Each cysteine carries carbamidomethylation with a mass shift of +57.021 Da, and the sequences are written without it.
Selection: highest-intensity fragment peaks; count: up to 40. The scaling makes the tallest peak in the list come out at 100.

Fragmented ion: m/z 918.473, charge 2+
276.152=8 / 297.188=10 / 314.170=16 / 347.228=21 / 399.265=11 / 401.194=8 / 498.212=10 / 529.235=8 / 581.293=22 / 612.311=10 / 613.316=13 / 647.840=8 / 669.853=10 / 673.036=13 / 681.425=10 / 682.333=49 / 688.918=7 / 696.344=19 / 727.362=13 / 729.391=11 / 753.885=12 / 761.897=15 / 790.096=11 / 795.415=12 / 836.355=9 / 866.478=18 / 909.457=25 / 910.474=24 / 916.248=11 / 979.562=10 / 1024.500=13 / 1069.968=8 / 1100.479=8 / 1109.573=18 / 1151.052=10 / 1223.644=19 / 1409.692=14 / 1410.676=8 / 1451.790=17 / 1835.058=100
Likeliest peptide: IAELN[Deamidated]ANLSNLTSAFEK
Conf.: probable
Runners-up: IAELNAN[Deamidated]LSNLTSAFEK [unlikely]
PTMs: deamidation on N5; Monoisotopic mass: 1834.9313 Da; Backbone bonds with an ion: 10 of 16; Protein: Dynein axonemal heavy chain 17 (Dnah17, Q69Z23); Species: Mus musculus; Neutral mass: 1834.931 Da
Explained peaks, assuming the first: y2 276.152, b3 314.170, y5 581.293, y11(2+) 612.311, b6 613.316, y12(2+) 647.840, y6 682.333, y13-H2O(2+) 696.344, b7 727.362, y14(2+) 761.897, y7 795.415, y8 909.457, b10-NH3 1024.500, y10 1109.573, y11 1223.644, y13 1409.692

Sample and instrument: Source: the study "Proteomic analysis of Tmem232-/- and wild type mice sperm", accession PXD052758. Species: Mus musculus. The study asks how loss of the transmembrane protein TMEM232 causes immotile, malformed sperm and male infertility in mice. Sperm from caudal epididymides of three Tmem232 knockout and three wild-type adult mice were compared by TMT-labelled quantitative proteomics. Proteins were cut into peptides with trypsin. For these measurements the instrument was timsTOF Pro. Fragments with a clear isotope pattern were recalculated as singly charged ions.